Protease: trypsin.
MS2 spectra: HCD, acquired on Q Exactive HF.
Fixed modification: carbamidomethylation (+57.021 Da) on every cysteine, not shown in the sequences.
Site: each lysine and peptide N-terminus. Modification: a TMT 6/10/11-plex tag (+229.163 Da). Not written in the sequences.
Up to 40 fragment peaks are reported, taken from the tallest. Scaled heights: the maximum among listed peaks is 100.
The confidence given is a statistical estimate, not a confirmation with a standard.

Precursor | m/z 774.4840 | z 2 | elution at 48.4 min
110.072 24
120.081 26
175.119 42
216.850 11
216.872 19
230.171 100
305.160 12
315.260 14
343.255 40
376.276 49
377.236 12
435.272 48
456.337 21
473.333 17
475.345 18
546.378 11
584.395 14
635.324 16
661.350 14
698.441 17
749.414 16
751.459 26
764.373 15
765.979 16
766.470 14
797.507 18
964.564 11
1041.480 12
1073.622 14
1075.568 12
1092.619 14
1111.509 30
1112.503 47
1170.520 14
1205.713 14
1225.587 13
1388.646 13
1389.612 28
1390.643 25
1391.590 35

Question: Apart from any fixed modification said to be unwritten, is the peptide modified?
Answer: Nope.

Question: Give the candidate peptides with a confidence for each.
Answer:
- LIQNVFEVK, 0.99

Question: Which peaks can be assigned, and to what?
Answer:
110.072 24 unassigned
120.081 26 F immonium
175.119 42 unassigned
216.850 11 unassigned
216.872 19 unassigned
230.171 100 intact tag
305.160 12 unassigned
315.260 14 a1
343.255 40 b1
376.276 49 y1
377.236 12 unassigned
435.272 48 unassigned
456.337 21 b2
473.333 17 unassigned
475.345 18 y2
546.378 11 unassigned
584.395 14 b3
635.324 16 unassigned
661.350 14 unassigned
698.441 17 b4
749.414 16 unassigned
751.459 26 y4
764.373 15 unassigned
765.979 16 parent-NH3^2
766.470 14 unassigned
797.507 18 b5
964.564 11 y6
1041.480 12 unassigned
1073.622 14 b7
1075.568 12 unassigned
1092.619 14 y7
1111.509 30 unassigned
1112.503 47 unassigned
1170.520 14 unassigned
1205.713 14 y8
1225.587 13 unassigned
1388.646 13 unassigned
1389.612 28 unassigned
1390.643 25 unassigned
1391.590 35 unassigned

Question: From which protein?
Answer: Exocyst complex component 5 (Exoc5, P97878), residues 275 to 283.

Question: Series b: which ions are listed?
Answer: b1, b2, b3, b4, b5 and b7.

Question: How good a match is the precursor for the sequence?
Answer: With a calculated m/z of 774.4817, the error comes to +3.0 ppm.

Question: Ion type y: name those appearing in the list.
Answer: y1, y2, y4, y6, y7 and y8.